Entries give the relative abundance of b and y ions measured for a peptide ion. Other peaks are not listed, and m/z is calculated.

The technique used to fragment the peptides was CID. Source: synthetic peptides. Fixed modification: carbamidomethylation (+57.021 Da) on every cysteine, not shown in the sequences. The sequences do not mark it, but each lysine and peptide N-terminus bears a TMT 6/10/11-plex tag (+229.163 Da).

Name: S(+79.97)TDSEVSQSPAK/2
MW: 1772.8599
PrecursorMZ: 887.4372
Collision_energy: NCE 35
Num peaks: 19
376.2757 8 y1
397.1686 4 b1
447.3128 2 y2
544.3656 26 y3
613.2432 21 b3
631.3976 21 y4
700.2752 2 b4
759.4562 7 y5
829.3178 100 b5
846.4882 24 y6
928.3862 14 b6
945.5566 12 y7
1074.5992 4 y8
1143.4768 9 b8
1161.6312 34 y9
1230.5089 2 b9
1276.6582 3 y10
1377.7059 6 y11
1398.5988 3 b11

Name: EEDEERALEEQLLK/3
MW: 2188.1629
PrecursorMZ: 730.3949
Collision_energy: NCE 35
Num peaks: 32
359.2128 10 b1
376.2757 56 y1
430.2762 1 y5^2
488.2554 17 b2
489.3598 38 y2
494.7975 6 y6^2
509.2379 14 b6^2
544.7565 10 b7^2
551.3395 2 y7^2
586.8580 6 y8^2
601.2985 17 b8^2
602.4438 33 y3
603.2823 89 b3
664.9086 49 y9^2
665.8198 34 b9^2
732.3250 4 b4
793.9512 100 y11^2
850.9125 21 b12^2
859.5450 31 y5
861.3676 17 b5
907.4545 26 b13^2
915.9860 22 y13^2
988.5876 12 y6
1017.4686 93 b6
1088.5057 2 b7
1101.6716 8 y7
1172.7089 10 y8
1330.6324 2 b9
1459.6750 1 b10
1587.7335 1 b11
1701.9220 1 y12
1813.9017 1 b13

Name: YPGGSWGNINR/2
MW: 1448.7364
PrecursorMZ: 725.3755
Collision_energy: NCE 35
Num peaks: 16
393.2336 40 b1
529.2623 3 y10^2
547.3077 2 b3
573.3104 3 y5
604.3292 2 b4
691.3613 7 b5
759.3896 2 y6
846.4217 2 y7
877.4406 3 b6
903.4431 2 y8
934.4620 2 b7
960.4646 4 y9
1048.5050 4 b8
1057.5173 100 y10
1161.5890 3 b9
1275.6320 6 b10

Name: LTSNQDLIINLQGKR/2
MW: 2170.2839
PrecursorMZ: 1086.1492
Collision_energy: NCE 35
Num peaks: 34
343.2543 5 b1
444.3019 4 b2
529.3376 3 y7^2
531.3340 5 b3
532.3768 1 y2
585.8796 2 y8^2
589.3983 13 y3
642.4217 17 y9^2
645.3769 7 b4
699.9351 7 y10^2
717.4569 9 y4
773.4355 8 b5
830.5410 11 y5
864.5019 6 y13^2
888.4624 100 b6
915.0258 17 y14^2
944.5839 34 y6
999.0934 28 b14^2
1001.5465 27 b7
1057.6680 40 y7
1114.6306 26 b8
1170.7520 18 y8
1227.7146 27 b9
1283.8361 88 y9
1341.7576 12 b10
1398.8630 15 y10
1454.8416 7 b11
1526.9216 3 y11
1582.9001 12 b12
1639.9216 2 b13
1640.9645 8 y12
1727.9966 13 y13
1829.0442 17 y14
1997.1796 11 b14

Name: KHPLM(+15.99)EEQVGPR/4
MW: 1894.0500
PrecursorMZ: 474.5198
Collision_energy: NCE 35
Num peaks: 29
175.1190 2 y1
214.6344 2 y4^2
272.1717 6 y2
274.5181 1 b3^3
278.6637 1 y5^2
294.2177 1 b1^2
312.2128 9 b4^3
329.1932 47 y3
361.2246 32 b5^3
362.7471 51 b2^2
404.2388 24 b6^3
411.2735 2 b3^2
428.2616 35 y4
447.2530 100 b7^3
481.2240 6 y8^2
489.9392 69 b8^3
522.9620 17 b9^3
541.3333 9 b5^2
541.9691 8 b10^3
556.3202 33 y5
574.3201 2 b11^3
586.2924 20 y10^2
587.4281 2 b1
605.8546 9 b6^2
670.3759 26 b7^2
685.3628 5 y6
734.4052 32 b8^2
814.4053 5 y7
961.4407 4 y8

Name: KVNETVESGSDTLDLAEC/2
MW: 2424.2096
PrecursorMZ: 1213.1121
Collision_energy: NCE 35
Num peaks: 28
587.4281 6 b1
607.2392 1 y5
686.4965 4 b2
701.9008 3 b9^2
745.4167 5 b10^2
800.5394 5 b3
802.9302 26 b11^2
821.3710 1 y7
853.4540 10 b12^2
909.9961 15 b13^2
929.5820 10 b4
936.3979 1 y8
967.5096 100 b14^2
1024.0516 36 b15^2
1030.6298 10 b5
1059.5702 55 b16^2
1124.0914 66 b17^2
1129.6981 19 b6
1167.4834 3 y11
1258.7407 23 b7
1296.5260 2 y12
1345.7727 7 b8
1402.7942 4 b9
1489.8263 4 b10
1604.8531 11 b11
1705.9009 3 b12
1818.9850 4 b13
1934.0118 3 b14

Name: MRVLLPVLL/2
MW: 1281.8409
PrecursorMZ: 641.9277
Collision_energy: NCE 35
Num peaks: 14
245.1860 4 y2
361.2107 6 b1
365.2358 2 b4^2
421.7778 7 b5^2
441.3072 5 y4
461.8260 2 y8^2
470.3042 16 b6^2
519.8384 57 b7^2
554.3912 4 y5
576.3804 100 b8^2
729.4643 4 b4
842.5483 20 b5
1038.6696 21 b7
1151.7535 2 b8

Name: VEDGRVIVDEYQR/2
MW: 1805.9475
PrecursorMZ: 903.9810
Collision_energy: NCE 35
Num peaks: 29
329.2386 3 b1
458.2812 6 b2
466.2408 15 y3
499.7953 1 b7^2
573.3082 48 b3
595.2834 87 y4
606.8429 11 b9^2
617.8306 41 y10^2
630.3297 1 b4
671.3642 5 b10^2
675.3441 10 y11^2
710.3104 5 y5
739.8654 2 y12^2
752.8959 3 b11^2
786.4307 5 b5
809.3788 5 y6
816.9252 20 b12^2
885.4991 12 b6
922.4629 4 y7
998.5832 2 b7
1021.5313 9 y8
1097.6516 4 b8
1177.6324 2 y9
1212.6786 100 b9
1234.6538 26 y10
1341.7212 10 b10
1349.6808 2 y11
1504.7845 1 b11
1632.8430 6 b12